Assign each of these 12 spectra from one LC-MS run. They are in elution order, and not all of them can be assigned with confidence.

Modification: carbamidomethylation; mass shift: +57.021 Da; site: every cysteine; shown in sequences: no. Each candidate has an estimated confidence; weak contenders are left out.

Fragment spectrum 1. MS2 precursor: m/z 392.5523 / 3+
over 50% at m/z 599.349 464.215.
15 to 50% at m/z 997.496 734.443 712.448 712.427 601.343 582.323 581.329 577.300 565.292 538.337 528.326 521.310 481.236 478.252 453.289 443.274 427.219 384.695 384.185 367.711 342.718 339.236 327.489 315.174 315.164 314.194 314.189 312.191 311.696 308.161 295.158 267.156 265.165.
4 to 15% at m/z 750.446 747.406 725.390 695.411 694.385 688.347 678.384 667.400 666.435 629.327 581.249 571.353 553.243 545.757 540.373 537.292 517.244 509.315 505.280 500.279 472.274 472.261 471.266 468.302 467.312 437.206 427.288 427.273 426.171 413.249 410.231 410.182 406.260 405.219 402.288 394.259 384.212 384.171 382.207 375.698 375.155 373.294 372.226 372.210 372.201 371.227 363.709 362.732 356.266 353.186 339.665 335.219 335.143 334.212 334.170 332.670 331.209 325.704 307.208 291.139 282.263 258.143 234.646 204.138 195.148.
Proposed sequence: KKVNELMEGK
P(correct): 0.85
Other possibilities: other (0.15)
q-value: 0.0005
From protein: Serine hydroxymethyltransferase (glyA, A0A3M7TFI4)
Species: Chryseobacterium nematophagum
Neutral mass: 1174.635 Da
Residues the ladder does not order: K1-V3, N4-E5, M7-E8, G9-K10
Matched peaks:
464.22 → y4
599.35 → b5
582.32 → b5-NH3
577.30 → y5
315.16 → y3-H2O
712.43 → b6
453.29 → b4-NH3
478.25 → b8-NH3(2+)
339.24 → b3-NH3
695.41 → b6-NH3
571.35 → a5
688.35 → y6-H2O
356.27 → b3
204.14 → y2

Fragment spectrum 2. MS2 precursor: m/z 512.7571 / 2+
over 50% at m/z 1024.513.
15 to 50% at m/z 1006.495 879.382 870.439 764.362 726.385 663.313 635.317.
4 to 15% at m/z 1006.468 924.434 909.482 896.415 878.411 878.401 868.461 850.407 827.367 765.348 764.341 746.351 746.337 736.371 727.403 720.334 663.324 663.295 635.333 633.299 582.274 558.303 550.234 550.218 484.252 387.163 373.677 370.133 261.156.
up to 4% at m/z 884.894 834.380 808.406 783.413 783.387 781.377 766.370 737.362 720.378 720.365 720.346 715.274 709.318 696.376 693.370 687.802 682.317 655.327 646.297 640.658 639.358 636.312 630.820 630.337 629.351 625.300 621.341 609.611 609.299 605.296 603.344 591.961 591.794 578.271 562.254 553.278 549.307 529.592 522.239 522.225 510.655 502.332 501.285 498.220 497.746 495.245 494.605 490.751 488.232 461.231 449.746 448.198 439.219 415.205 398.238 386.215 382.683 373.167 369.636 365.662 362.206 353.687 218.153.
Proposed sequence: DRDYLTNK
P(correct): 0.98
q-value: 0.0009
From protein: N-acetylmuramoyl-L-alanine amidase (D1632_06280, A0A3M7LB26)
Species: Chryseobacterium nematophagum
Neutral mass: 1023.500 Da
Residues the ladder does not order: R2-D3, Y4-L5
Matched peaks:
1024.51 → parent
663.31 → b5
764.36 → b6
635.32 → a5
746.35 → b6-H2O
878.40 → b7
850.41 → a7
909.48 → y7
373.68 → b6-H2O(2+)
387.16 → b3
261.16 → y2
370.13 → b3-NH3
362.21 → y3
382.68 → b6(2+)

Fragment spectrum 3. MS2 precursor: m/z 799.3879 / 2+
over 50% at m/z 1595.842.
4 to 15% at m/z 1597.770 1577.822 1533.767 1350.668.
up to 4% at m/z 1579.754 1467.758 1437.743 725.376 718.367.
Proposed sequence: SGQTLNNFKEM[Oxidation]QGK
P(correct): 0.60
Other possibilities: other (0.40)
Neutral mass: 1596.761 Da
Matched peaks:
1597.77 → parent
718.37 → y6-H2O

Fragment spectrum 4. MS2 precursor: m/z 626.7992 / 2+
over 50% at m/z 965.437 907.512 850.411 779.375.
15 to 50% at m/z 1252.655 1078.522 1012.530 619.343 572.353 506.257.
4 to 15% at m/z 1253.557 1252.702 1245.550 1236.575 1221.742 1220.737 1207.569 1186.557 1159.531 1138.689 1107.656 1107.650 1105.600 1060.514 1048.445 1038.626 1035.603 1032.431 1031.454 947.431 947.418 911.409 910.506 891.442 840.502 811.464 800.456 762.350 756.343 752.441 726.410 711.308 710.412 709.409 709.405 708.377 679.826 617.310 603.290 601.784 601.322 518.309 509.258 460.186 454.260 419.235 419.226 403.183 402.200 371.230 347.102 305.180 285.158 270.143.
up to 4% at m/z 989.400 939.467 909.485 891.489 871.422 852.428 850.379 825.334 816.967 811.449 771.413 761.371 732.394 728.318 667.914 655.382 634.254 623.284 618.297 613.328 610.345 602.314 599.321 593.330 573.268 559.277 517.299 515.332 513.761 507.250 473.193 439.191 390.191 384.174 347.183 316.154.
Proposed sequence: SSLDACLSNTGK
P(correct): 0.99
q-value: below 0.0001
Neutral mass: 1251.584 Da
Residues the ladder does not order: T10-K12
Matched peaks:
965.44 → y9
779.38 → y7
850.41 → y8
506.26 → y5
619.34 → y6
1078.52 → y10
403.18 → b4
947.43 → y9-H2O
762.35 → y7-NH3
419.23 → y4
1032.43 → b10-NH3
305.18 → y3
347.10 → internal-DAC
460.19 → internal-LDAC
1060.51 → y10-H2O
402.20 → y4-NH3
1031.45 → b10-H2O
270.14 → b3-H2O
634.25 → b6
602.31 → y6-NH3
390.19 → y7(2+)
Probable co-eluting peptide: LKENGLLAKPTHGNIIR/3 at m/z 625.37, with b3 371.23, y4 515.33, y5 572.35, b6 655.38, y6 709.41, y8 907.51, y9 1035.60

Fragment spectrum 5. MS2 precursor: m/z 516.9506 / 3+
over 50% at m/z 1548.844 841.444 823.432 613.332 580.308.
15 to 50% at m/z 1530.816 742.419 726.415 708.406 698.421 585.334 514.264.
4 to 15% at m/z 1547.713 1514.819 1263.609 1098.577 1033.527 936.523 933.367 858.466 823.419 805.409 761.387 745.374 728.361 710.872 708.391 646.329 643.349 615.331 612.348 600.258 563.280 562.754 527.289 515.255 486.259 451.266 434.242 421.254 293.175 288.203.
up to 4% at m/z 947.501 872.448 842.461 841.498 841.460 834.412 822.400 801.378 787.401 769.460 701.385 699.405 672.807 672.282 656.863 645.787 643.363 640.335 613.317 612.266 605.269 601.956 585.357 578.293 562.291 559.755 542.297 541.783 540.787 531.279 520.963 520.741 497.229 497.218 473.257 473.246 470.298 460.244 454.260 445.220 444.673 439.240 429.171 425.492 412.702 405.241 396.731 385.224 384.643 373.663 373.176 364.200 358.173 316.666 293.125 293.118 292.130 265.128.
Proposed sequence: IRDEVIDKEYLR
P(correct): 0.99
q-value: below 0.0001
Neutral mass: 1547.830 Da
Residues the ladder does not order: I1-R2, L11-R12
Matched peaks:
1548.84 → parent
613.33 → b5
580.31 → y4
823.43 → y6
841.44 → b7
708.41 → y5
514.26 → b4
726.42 → b6
698.42 → a6
585.33 → a5
451.27 → y3
1098.58 → b9
563.28 → y4-NH3
434.24 → y3-NH3
486.26 → internal-IDKE
936.52 → y7
288.20 → y2
562.29 → y4-H2O
385.22 → b3
640.34 → y10(2+)
497.23 → b4-NH3
540.79 → b9-H2O(2+)
460.24 → y7-NH3(2+)

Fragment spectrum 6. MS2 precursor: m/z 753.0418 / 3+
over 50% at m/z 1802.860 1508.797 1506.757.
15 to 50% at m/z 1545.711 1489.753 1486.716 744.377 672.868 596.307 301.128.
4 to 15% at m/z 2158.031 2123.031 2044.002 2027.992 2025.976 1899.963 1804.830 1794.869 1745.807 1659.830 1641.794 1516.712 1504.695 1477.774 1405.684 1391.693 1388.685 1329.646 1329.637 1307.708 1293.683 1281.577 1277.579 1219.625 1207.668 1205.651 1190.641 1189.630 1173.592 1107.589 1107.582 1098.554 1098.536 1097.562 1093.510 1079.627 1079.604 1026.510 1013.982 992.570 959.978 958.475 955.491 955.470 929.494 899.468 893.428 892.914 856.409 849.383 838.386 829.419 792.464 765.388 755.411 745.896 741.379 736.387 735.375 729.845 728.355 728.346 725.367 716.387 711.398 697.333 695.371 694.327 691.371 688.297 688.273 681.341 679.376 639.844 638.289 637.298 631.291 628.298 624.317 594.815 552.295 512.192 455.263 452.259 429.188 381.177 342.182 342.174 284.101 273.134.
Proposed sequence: VNQIGSLSETMAAVQMAQHNK
P(correct): 0.99
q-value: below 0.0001
From protein: Enolase (eno, A0A3M7TCH9)
Species: Chryseobacterium nematophagum
Neutral mass: 2256.104 Da
Residues the ladder does not order: S6-L7, T10-M11, M16-K21
Matched peaks:
1802.86 → y17
1545.71 → y14
1026.51 → y9
2025.98 → y19-H2O
958.48 → y18(2+)
2044.00 → y19
893.43 → y17-NH3(2+)
342.17 → b3
1745.81 → y16
1641.79 → y15-NH3
729.85 → y13(2+)
1013.98 → y19-NH3(2+)
892.91 → y17-H2O(2+)
955.47 → y8
2158.03 → y20
695.37 → b7-NH3
455.26 → b4
1097.56 → y10
856.41 → y7
728.36 → y6
1329.64 → y12

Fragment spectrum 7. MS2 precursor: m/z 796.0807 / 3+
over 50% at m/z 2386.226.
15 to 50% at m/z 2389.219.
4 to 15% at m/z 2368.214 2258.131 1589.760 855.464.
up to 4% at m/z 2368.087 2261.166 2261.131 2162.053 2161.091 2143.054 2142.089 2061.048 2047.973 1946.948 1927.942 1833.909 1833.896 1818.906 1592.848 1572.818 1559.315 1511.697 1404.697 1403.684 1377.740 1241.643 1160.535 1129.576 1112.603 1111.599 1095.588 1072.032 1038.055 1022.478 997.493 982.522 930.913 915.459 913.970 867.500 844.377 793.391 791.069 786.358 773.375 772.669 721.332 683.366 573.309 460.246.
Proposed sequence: KPTIENIADYEEKGLEYFVK
P(correct): 0.99
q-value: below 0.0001
Neutral mass: 2385.220 Da
Residues the ladder does not order: T3-I4, E5-N6, I7-A8, G14-Y17, F18-K20
Matched peaks:
2386.23 → parent
2258.13 → y19
855.46 → y7
1404.70 → y11
1946.95 → y16
1112.60 → y9
982.52 → b9
1129.58 → y19(2+)
2161.09 → y18
1403.68 → b12
1095.59 → y9-NH3
1241.64 → y10
2143.05 → y18-H2O
1072.03 → y18-H2O(2+)
683.37 → b6
997.49 → b17(2+)
867.50 → b8

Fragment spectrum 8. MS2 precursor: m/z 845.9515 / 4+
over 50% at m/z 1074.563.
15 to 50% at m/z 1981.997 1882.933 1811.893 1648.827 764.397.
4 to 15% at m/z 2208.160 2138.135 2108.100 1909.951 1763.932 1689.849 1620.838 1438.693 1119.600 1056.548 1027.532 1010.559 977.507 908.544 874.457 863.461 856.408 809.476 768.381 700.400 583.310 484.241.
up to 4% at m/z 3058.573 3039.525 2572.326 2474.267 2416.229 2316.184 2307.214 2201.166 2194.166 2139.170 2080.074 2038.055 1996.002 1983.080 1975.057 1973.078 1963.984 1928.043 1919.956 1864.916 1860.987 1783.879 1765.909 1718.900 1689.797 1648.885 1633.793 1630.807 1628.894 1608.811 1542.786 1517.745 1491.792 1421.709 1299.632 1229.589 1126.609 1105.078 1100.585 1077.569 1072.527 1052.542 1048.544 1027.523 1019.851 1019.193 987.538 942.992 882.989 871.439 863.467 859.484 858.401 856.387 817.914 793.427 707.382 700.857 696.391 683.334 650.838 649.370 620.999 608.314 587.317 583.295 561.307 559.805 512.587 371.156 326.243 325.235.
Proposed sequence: LLVPGSELVGTDPNTRNPIYAVPNVGVM[Oxidation]SGIGK
P(correct): 0.99
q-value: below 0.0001
From protein: Type IX secretion system protein PorV domain-containing protein (D1631_08170, A0A3M7LDE2)
Species: Chryseobacterium nematophagum
Neutral mass: 3379.777 Da
Residues the ladder does not order: L1-V3, P4-E7, T11-D12, P13-N17, Y20-A21, M28-K33
Matched peaks:
1074.56 → y11
764.40 → y8
2208.16 → b21
1763.93 → b17
583.31 → internal-PGSELV
1010.56 → y11-CH4SO
977.51 → y10
809.48 → b8
700.40 → y8-CH4SO
908.54 → b9
1056.55 → y11-H2O
484.24 → internal-PGSEL
696.39 → b7
987.54 → b19(2+)
587.32 → y12(2+)
863.47 → y9
1019.19 → y30(3+)
2307.21 → b22
707.38 → y7
371.16 → internal-PGSE
2416.23 → y23
1860.99 → b18
2572.33 → y25
326.24 → b3
1100.59 → y21(2+)
608.31 → y6
583.30 → internal-PNTRN

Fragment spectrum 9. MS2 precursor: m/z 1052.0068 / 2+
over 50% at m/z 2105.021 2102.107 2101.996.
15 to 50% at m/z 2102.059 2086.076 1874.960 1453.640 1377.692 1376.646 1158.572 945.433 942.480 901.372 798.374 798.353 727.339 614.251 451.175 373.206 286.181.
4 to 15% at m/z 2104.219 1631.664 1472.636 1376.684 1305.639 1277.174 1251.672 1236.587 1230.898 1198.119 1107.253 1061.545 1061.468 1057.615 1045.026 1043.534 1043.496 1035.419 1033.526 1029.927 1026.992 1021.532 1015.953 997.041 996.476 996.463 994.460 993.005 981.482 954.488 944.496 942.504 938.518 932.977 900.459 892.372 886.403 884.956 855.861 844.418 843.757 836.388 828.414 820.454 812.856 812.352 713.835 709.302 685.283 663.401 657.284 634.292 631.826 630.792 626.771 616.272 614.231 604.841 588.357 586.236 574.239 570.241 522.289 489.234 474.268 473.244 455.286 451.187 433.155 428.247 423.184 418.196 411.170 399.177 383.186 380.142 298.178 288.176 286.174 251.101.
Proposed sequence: TDYAYIAFDTPEELDAIR
P(correct): 0.99
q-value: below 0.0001
From protein: Glutamate--tRNA ligase (gltX, A0A3M7TM37)
Species: Chryseobacterium nematophagum
Neutral mass: 2101.999 Da
Residues the ladder does not order: T1-Y3, P11-L14, D15-R18
Matched peaks:
614.25 → b5
727.34 → b6
798.37 → b7
945.43 → b8
1158.57 → y10
1377.69 → y12+i
942.48 → y8
451.19 → b4
1305.64 → y11
1376.68 → y12
380.14 → b3
474.27 → y4
828.41 → y7-NH3
1043.50 → parent-NH3(2+)
1043.53 → y9

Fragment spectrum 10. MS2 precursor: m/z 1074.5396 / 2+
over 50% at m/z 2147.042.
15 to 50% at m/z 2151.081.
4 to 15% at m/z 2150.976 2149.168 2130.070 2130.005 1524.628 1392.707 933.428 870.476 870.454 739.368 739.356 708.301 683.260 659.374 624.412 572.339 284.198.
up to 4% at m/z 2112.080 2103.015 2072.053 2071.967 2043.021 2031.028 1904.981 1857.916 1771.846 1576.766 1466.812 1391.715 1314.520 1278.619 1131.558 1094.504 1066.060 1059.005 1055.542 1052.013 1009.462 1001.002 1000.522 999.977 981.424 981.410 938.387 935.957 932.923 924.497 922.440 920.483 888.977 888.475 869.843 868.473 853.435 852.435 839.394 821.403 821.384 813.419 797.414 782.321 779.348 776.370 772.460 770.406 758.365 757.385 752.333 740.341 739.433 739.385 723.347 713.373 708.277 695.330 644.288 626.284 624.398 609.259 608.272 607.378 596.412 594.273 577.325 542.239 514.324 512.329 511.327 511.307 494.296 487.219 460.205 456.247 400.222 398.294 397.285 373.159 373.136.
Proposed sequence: ENEIGTIIFDDELSPSQLK
P(correct): 0.99
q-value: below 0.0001
From protein: GTPase HflX (hflX, A0A3M7TBX2)
Species: Chryseobacterium nematophagum
Neutral mass: 2147.065 Da
Residues the ladder does not order: E1-N2, I4-T6, D10-E12, P15-K19
Matched peaks:
572.34 → y5
659.37 → y6
739.37 → b7-H2O
870.45 → b8
1392.71 → y12+i
772.46 → y7
1131.56 → y10
1278.62 → y11
1904.98 → y17
1391.72 → y12
626.28 → b6-H2O
740.34 → b7-NH3
853.44 → b8-NH3
757.39 → b7
852.44 → b8-H2O
1001.00 → y18-H2O(2+)
888.48 → y16(2+)
1576.77 → b14
644.29 → b6
373.14 → b3

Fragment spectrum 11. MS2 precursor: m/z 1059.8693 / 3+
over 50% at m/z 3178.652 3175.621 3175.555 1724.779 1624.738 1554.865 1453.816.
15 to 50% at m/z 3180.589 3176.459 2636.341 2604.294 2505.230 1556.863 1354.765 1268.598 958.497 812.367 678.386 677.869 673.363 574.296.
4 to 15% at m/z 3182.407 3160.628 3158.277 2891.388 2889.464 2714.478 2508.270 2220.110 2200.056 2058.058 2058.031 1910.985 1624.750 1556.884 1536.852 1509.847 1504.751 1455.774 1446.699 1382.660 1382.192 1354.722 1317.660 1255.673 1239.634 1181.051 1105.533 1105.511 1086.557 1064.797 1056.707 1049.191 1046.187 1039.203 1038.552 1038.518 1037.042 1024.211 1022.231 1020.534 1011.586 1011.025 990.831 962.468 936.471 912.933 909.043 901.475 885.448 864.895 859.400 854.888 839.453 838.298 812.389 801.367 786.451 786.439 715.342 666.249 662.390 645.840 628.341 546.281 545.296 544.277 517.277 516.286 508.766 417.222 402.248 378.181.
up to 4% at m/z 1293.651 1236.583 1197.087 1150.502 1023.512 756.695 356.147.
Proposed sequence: AVIMEPIMKLEVVTPEEYM[Oxidation]GDIVGDLNR
P(correct): 0.99
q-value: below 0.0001
From protein: Elongation factor G (fusA, A0A3M7LG00)
Species: Chryseobacterium nematophagum
Neutral mass: 3176.586 Da
Residues the ladder does not order: A1-M4, P6-M8, K9-E11, P15-E17, N27-R28
Matched peaks:
1554.87 → b14
1724.78 → y15
1453.82 → b13
574.30 → y5
812.37 → y14(2+)
1354.77 → b12
673.36 → y6
677.87 → b12(2+)
2505.23 → b22
2604.29 → b23
958.50 → y9
1268.60 → y11
544.28 → b5
516.29 → a5
517.28 → y4
1317.66 → y23(2+)
628.34 → b11(2+)
2220.11 → b19
2889.46 → b26
1037.04 → b18(2+)
901.48 → y8
1105.53 → y10
885.45 → b8
786.45 → y7
1536.85 → b14-H2O
666.25 → internal-PEEYM[Oxidation]
1255.67 → b11
402.25 → y3
1382.19 → y24(2+)
356.15 → internal-PEE
1293.65 → b23-H2O(2+)

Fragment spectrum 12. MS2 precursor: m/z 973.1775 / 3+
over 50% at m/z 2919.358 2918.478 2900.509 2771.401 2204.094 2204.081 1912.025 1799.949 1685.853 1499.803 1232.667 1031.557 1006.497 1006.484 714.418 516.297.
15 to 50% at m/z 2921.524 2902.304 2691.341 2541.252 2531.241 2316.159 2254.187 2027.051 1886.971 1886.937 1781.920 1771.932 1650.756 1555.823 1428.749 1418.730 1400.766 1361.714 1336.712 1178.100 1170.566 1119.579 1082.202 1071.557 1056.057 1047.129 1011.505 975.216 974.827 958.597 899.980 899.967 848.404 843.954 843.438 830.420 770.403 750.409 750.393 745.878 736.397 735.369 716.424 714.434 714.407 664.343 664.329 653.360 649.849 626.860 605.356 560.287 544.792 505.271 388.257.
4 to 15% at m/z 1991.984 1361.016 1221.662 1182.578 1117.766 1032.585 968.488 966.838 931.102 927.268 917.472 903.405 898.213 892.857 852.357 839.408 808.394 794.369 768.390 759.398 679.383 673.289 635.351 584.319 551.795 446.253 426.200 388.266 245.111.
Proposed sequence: KPIFDIPGYPSVNAGELIDNLM[Oxidation]EQIK
P(correct): 0.90
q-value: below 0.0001
Neutral mass: 2916.511 Da
Residues the ladder does not order: K1-I6, P7-Y9, P10-N13, N20-L21, M22-E23, Q24-I25
Matched peaks:
1006.48 → y8
1685.85 → b16
1499.80 → b14
2771.40 → b25
2204.09 → y20
714.42 → b6
1031.56 → b9
1912.03 → b18
1232.67 → y10
843.44 → b16(2+)
1428.75 → b13
664.33 → y5
2027.05 → b19
899.97 → b17(2+)
1418.73 → y12
1781.92 → b17-NH3
1886.94 → y17
1119.58 → y9
2254.19 → b21
1361.71 → y11
750.39 → b14(2+)
560.29 → y9(2+)
1400.77 → a13
770.40 → b15-NH3(2+)
388.26 → y3
584.32 → b5-NH3
759.40 → y6-H2O

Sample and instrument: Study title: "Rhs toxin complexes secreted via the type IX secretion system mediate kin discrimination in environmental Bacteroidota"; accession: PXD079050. Sample origin: Chryseobacterium nematophagum. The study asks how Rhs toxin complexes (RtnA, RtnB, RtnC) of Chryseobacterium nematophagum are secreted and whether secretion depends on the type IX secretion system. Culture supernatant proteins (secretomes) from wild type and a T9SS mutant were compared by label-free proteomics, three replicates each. The sample: material: culture supernatant (secreted proteins); time: overnight culture; extract: TCA precipitation. Peptides were produced with trypsin as the protease. Measured on timsTOF HT.